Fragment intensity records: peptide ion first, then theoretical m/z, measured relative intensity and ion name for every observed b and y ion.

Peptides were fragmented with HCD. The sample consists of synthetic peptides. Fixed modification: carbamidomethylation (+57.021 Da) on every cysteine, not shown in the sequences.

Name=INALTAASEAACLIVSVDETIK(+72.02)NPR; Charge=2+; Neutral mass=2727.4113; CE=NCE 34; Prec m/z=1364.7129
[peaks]
#1 175.119 : 31 <y1>
#2 228.134 : 46 <b2>
#3 272.172 : 64 <y2>
#4 299.171 : 70 <b3>
#5 386.215 : 27 <y3>
#6 412.255 : 9 <b4>
#7 584.340 : 9 <b6>
#8 586.331 : 32 <y4>
#9 699.415 : 19 <y5>
#10 800.462 : 22 <y6>
#11 929.505 : 55 <y7>
#12 942.489 : 12 <b10>
#13 1013.526 : 11 <b11>
#14 1044.532 : 48 <y8>
#15 1073.046 : 48 <y19²⁺>
#16 1143.600 : 27 <y9>
#17 1172.109 : 27 <b22²⁺>
#18 1230.632 : 100 <y10>
#19 1329.701 : 83 <y11>
#20 1442.785 : 56 <y12>
#21 1555.869 : 37 <y13>

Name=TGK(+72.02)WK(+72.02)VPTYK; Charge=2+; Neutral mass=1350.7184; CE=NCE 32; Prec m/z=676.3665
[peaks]
#1 147.113 : 19 <y1>
#2 159.076 : 9 <b2>
#3 310.176 : 20 <y2>
#4 359.193 : 64 <b3>
#5 411.224 : 3 <y3>
#6 497.274 : 3 <y7²⁺>
#7 508.277 : 100 <y4>
#8 545.272 : 12 <b4>
#9 597.332 : 4 <y8²⁺>
#10 603.314 : 1 <b9²⁺>
#11 607.345 : 30 <y5>
#12 745.388 : 10 <b5>
#13 807.461 : 24 <y6>
#14 844.456 : 3 <b6>
#15 993.540 : 36 <y7>
#16 1193.656 : 1 <y8>
#17 1205.620 : 1 <b9>
#18 1250.678 : 1 <y9>

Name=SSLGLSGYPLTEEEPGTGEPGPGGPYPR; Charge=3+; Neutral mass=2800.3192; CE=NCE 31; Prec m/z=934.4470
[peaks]
#1 175.071 : 4 <b2>
#2 175.119 : 13 <y1>
#3 272.172 : 10 <y2>
#4 288.155 : 3 <b3>
#5 345.177 : 6 <b4>
#6 372.195 : 15 <y7²⁺>
#7 400.706 : 5 <y8²⁺>
#8 435.235 : 2 <y3>
#9 449.233 : 55 <y9²⁺>
#10 458.261 : 13 <b5>
#11 532.288 : 7 <y4>
#12 545.293 : 1 <b6>
#13 589.309 : 7 <y5>
#14 602.314 : 3 <b7>
#15 621.299 : 3 <y13²⁺>
#16 646.331 : 11 <y6>
#17 669.826 : 24 <y14²⁺>
#18 743.383 : 9 <y7>
#19 765.378 : 2 <b8>
#20 800.405 : 10 <y8>
#21 862.430 : 2 <b9>
#22 863.389 : 1 <y17²⁺>
#23 897.458 : 100 <y9>
#24 970.455 : 3 <y19²⁺>
#25 1026.500 : 5 <y10>
#26 1076.562 : 1 <b11>
#27 1083.522 : 19 <y11>
#28 1184.569 : 5 <y12>
#29 1205.605 : 2 <b12>
#30 1241.591 : 3 <y13>
#31 1334.647 : 1 <b13>
#32 1338.644 : 25 <y14>
#33 1463.690 : 1 <b14>
#34 1826.819 : 1 <y18>

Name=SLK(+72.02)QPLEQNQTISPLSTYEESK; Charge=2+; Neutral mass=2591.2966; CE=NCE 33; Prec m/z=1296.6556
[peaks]
#1 234.145 : 12 <y2>
#2 363.187 : 14 <y3>
#3 401.239 : 47 <b3>
#4 492.230 : 14 <y4>
#5 655.293 : 21 <y5>
#6 756.341 : 13 <y6>
#7 843.373 : 33 <y7>
#8 868.477 : 14 <b7>
#9 1053.510 : 74 <y9>
#10 1140.542 : 100 <y10>
#11 1253.626 : 36 <y11>
#12 1354.674 : 20 <y12>

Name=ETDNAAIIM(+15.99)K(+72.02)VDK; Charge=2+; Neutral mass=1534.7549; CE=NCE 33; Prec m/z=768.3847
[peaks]
#1 147.113 : 19 <y1>
#2 231.098 : 15 <b2>
#3 262.140 : 25 <y2>
#4 346.124 : 6 <b3>
#5 361.208 : 17 <y3>
#6 411.225 : 4 <y6²⁺>
#7 460.167 : 6 <b4>
#8 467.768 : 2 <y7²⁺>
#9 531.205 : 22 <b5>
#10 561.324 : 41 <y4>
#11 602.242 : 12 <b6>
#12 708.360 : 59 <y5>
#13 821.444 : 100 <y6>
#14 934.528 : 88 <y7>
#15 1005.565 : 87 <y8>
#16 1076.602 : 26 <y9>
#17 1190.645 : 12 <y10>
#18 1305.672 : 9 <y11>

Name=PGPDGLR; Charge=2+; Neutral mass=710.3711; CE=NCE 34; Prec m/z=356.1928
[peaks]
#1 155.081 : 2 <b2>
#2 175.119 : 100 <y1>
#3 288.203 : 1 <y2>
#4 345.224 : 1 <y3>

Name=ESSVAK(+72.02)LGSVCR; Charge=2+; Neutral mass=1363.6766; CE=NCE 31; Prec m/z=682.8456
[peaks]
#1 175.119 : 100 <y1>
#2 217.082 : 22 <b2>
#3 304.114 : 26 <b3>
#4 335.150 : 12 <y2>
#5 474.219 : 6 <b5>
#6 578.271 : 25 <y5>
#7 595.790 : 8 <b11²⁺>
#8 674.336 : 51 <b6>
#9 787.420 : 1 <b7>
#10 931.473 : 10 <b9>
#11 1235.641 : 1 <y11>